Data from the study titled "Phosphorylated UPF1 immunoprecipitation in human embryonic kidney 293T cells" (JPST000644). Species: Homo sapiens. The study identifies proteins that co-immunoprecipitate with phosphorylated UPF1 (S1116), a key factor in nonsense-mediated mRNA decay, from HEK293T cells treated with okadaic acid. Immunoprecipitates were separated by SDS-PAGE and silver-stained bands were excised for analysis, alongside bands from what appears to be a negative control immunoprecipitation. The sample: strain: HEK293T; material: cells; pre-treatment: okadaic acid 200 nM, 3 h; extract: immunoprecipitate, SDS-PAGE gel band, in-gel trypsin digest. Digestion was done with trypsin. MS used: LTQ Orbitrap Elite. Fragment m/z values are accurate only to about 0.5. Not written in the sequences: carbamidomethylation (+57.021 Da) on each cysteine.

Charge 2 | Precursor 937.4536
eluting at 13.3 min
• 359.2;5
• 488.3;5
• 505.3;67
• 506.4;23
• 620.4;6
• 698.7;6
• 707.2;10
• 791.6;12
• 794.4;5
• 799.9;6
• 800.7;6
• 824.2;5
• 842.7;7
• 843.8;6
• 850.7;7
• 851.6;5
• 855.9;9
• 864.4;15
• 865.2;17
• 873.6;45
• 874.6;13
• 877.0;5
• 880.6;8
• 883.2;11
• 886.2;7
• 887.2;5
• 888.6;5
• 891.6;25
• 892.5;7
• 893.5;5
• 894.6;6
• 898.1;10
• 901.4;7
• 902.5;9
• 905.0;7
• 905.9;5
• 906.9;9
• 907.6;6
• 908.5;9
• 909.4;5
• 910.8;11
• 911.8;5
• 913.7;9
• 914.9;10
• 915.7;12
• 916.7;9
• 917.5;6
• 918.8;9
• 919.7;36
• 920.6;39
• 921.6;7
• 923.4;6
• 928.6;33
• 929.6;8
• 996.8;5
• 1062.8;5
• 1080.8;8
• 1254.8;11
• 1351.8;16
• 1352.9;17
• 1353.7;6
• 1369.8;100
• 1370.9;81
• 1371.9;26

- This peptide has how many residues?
  It has 17 residues.

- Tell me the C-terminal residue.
  That is lysine (K).

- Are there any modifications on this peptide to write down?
  No, none to report.

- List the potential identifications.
  STSGEGFQFGKKDPNFK, secure, 98%

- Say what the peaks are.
  505.3  y4
620.4  y5
1080.8  y9
707.2  y12(2+)
794.4  b8
1254.8  b12
1369.8  b13
915.7  y8-H2O
1062.8  y9-H2O
923.4  b9-H2O
1351.8  b13-H2O
1352.9  b13-NH3
928.6  prec-H2O(2+)
506.4  y4 M+1
1353.7  b13-NH3 M+1
1370.9  b13 M+1

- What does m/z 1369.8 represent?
  Ion: b13. m/z: 1369.8. Corresponds to the first 13 residues (STSGEGFQFGKKD), charge 1+.

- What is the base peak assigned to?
  The peak at m/z 1369.8 is b13: the first 13 residues (STSGEGFQFGKKD), charge 1+.